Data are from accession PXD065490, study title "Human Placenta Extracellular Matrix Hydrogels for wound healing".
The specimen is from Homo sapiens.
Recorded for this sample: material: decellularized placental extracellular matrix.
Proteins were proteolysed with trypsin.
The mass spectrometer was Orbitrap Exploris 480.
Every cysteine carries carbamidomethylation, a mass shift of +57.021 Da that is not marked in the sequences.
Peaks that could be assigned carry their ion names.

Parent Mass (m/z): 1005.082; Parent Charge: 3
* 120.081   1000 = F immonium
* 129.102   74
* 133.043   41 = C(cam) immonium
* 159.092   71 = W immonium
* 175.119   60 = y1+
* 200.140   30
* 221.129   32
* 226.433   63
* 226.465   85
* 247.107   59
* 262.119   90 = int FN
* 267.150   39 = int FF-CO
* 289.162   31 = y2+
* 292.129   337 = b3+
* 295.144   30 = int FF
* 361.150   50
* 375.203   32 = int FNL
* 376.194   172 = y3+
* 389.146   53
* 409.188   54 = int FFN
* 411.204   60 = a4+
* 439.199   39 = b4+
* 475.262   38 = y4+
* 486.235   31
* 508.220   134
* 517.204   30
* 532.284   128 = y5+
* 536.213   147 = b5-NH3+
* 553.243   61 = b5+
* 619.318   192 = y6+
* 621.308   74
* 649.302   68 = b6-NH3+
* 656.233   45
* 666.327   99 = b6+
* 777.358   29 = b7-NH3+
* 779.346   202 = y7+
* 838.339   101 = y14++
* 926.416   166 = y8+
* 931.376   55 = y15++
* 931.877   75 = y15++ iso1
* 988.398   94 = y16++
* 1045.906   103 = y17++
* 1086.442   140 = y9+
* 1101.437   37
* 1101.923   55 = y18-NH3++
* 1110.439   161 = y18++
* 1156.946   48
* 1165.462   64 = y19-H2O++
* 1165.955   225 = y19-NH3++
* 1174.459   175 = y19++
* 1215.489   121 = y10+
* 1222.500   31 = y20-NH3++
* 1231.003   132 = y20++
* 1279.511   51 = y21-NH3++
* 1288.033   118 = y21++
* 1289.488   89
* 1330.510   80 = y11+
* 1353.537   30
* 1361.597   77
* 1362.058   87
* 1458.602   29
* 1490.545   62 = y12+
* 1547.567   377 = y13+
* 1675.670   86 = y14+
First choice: SGFFNLQEDNWKGCDECFCSGVSNR [almost certain]
Modified residues: only the fixed ones; Cleavages seen: 22 of 24; Residues whose order the peaks leave open: S1-F3